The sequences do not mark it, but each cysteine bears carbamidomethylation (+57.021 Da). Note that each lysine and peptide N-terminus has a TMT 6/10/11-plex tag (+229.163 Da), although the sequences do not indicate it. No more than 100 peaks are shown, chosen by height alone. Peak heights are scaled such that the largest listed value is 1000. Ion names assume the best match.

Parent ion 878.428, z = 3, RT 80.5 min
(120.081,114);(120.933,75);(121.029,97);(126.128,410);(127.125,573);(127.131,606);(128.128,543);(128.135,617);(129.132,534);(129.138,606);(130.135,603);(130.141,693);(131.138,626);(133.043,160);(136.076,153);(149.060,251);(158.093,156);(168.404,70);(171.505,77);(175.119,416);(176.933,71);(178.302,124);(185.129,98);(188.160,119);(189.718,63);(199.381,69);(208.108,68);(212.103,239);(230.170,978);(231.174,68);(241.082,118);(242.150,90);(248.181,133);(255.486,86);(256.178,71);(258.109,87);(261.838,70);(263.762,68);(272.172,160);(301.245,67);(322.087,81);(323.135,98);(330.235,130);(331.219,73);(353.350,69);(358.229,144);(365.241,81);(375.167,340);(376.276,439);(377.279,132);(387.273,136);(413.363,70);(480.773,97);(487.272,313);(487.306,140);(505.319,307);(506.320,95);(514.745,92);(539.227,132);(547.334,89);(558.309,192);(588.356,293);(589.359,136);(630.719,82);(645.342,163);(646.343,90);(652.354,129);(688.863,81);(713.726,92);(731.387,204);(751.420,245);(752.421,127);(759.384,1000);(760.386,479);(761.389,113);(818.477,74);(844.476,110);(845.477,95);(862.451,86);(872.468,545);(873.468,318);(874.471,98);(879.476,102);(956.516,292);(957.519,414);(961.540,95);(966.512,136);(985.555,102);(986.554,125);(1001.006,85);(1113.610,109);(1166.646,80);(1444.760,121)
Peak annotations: 126.13 -> reporter ion, 127.13 -> reporter ion, 127.13 -> reporter ion, 128.13 -> reporter ion, 128.14 -> reporter ion, 129.13 -> reporter ion, 129.14 -> reporter ion, 130.14 -> reporter ion, 130.14 -> reporter ion, 131.14 -> reporter ion, 133.04 -> C(cam) immonium, 136.08 -> Y immonium, 230.17 -> whole tag, 231.17 -> whole tag M+1, 330.24 -> a1, 358.23 -> b1, 376.28 -> y1, 377.28 -> y1 M+1, 487.27 -> b2, 487.31 -> y2-H2O, 505.32 -> y2, 506.32 -> y2 M+1, 558.31 -> b3, 588.36 -> y3-CH4SO, 589.36 -> y3-CH4SO M+1, 645.34 -> b4, 646.34 -> b4 M+1, 652.35 -> y3, 731.39 -> a5, 751.42 -> y4-CH4SO, 752.42 -> y4-CH4SO M+1, 759.38 -> b5, 760.39 -> b5 M+1, 761.39 -> b5 M+2, 844.48 -> a6, 845.48 -> a6 M+1, 872.47 -> b6, 873.47 -> b6 M+1, 874.47 -> b6 M+2, 879.48 -> y5-CH4SO, 966.51 -> y6-CH4SO, 985.56 -> b7, 986.55 -> b7 M+1, 1113.61 -> b8
Top candidate: QEASNLLQESNCSQYM(+15.99)EK [99%]
PTMs: oxidation on M16
Molecular formula: C103[13C]8H179N27[15N]2O40S2
Intensity explained: 70%
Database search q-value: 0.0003
Protein: Cullin-2 (Cul2, Q9D4H8)
Organism: Mus musculus
Order taken from the database: E9-Y15

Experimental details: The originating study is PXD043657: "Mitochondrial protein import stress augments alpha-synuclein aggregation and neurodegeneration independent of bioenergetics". Sample source (organism): Mus musculus. The sample: material: spinal cord, Triton X-100 insoluble fraction; extract: 0.5% Triton X-100 insoluble fraction. Proteolytic enzyme: trypsin. The mass spectrometer used for acquisition was Orbitrap Fusion Lumos.